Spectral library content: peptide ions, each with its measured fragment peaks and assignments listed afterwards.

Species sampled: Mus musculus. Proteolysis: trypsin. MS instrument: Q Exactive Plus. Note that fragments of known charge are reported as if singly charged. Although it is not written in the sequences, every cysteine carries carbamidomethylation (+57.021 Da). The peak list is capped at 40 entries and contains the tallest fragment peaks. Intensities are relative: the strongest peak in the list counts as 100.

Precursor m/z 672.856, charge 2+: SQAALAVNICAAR
101.0714 (4.4) imm Q
105.0662 (44.5)
144.0812 (5.6)
147.1127 (4.7)
162.0910 (5.1)
164.0345 (4.2)
175.1189 (14.9) y1
181.0607 (16.1)
185.1288 (4.8) int AL
199.0715 (11.0) b2-NH3
203.1178 (19.4)
211.1440 (4.8)
216.0978 (95.5) b2
231.1127 (12.9)
256.1650 (9.6) int AAL
259.1076 (12.2)
269.1246 (8.1) b3-H2O
270.1090 (7.1) b3-NH3
284.1579 (4.2)
287.1349 (79.0) b3
313.1512 (6.1)
317.1938 (4.5) y3
323.1352 (5.3)
327.2025 (6.2) int VNI
330.1756 (4.6) a4
340.1608 (8.9) b4-H2O
341.1444 (9.1) b4-NH3
358.1707 (25.0) b4
460.1965 (4.9) y4-NH3
477.2247 (9.8) y4
590.3080 (10.1) y5
601.2928 (6.6)
629.2880 (5.2)
704.3500 (39.8) y6
803.4199 (54.0) y7
874.4553 (100.0) y8
987.5411 (58.8) y9
1058.5750 (40.3) y10
1069.5123 (12.4)
1129.6158 (49.6) y11
ID confidence: secure, 99%

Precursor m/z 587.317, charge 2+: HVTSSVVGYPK
84.0813 (4.1) imm K-NH3
86.0969 (5.5)
101.0712 (2.5)
110.0715 (33.0) imm H
112.0872 (2.9)
116.0708 (2.1)
129.1024 (5.2) y1-H2O
130.0863 (2.0) y1-NH3
136.0757 (7.0) imm Y
138.0659 (4.0)
147.1125 (5.1) y1
164.1180 (3.4)
167.0815 (2.2)
175.1190 (17.8)
184.1078 (2.7)
192.1131 (2.1)
209.1397 (31.1) a2
226.1547 (4.9) y2-H2O
237.1346 (19.7) b2
244.1656 (23.4) y2
309.2030 (2.1)
357.1775 (1.9)
384.7187 (2.0)
407.2285 (2.5) y3
464.2494 (3.7) y4
513.2585 (2.3)
526.3341 (3.0)
593.3041 (2.7) b6-H2O
611.3127 (2.3) b6
759.3611 (4.5)
767.4039 (4.3) b8
768.4197 (3.1)
769.4299 (6.2)
818.3997 (2.8)
937.4991 (9.4) y9
970.4914 (7.1)
1036.5573 (3.6) y10
1138.5533 (4.9)
1155.5791 (26.7)
1172.5930 (100.0)
ID confidence: secure, 99%